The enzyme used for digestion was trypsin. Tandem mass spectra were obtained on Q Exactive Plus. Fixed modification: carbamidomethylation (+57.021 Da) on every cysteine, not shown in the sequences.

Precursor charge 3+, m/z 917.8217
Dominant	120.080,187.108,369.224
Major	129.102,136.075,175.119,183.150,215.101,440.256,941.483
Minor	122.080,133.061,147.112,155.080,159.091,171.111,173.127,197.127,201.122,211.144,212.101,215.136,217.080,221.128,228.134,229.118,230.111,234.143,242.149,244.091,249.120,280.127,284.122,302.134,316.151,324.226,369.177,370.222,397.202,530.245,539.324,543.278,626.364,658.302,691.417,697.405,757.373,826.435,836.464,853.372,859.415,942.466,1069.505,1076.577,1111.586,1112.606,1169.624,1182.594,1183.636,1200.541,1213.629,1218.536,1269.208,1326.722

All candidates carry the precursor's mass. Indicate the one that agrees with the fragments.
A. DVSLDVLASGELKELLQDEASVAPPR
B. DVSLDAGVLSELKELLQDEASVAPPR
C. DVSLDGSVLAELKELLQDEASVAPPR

Choice B, DVSLDAGVLSELKELLQDEASVAPPR.

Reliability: confident, 99%
Ion assignments: 175.12 y(1) +R; 369.22 y(3) +PP; 440.26 y(4) +A; 539.32 y(5) +V; 626.36 y(6) +S; 697.41 y(7) +A; 826.44 y(8) +E; 941.48 y(9) +D; 1182.59 y(11) +LQ; 1111.59 y(21)++; 215.10 b(2) +DV; 302.13 b(3) +S; 530.25 b(5) +LD; 658.30 b(7) +AG; 757.37 b(8) +V; 284.12 b(3)-H2O; 397.20 b(4)-H2O; 187.11 a(2); 171.11 VA internal; 173.13 SL-CO internal; 201.12 SL internal; 217.08 SE internal; 228.13 AGV internal; 229.12 LD internal; 242.15 LQ internal; 244.09 QD internal; 316.15 SLD internal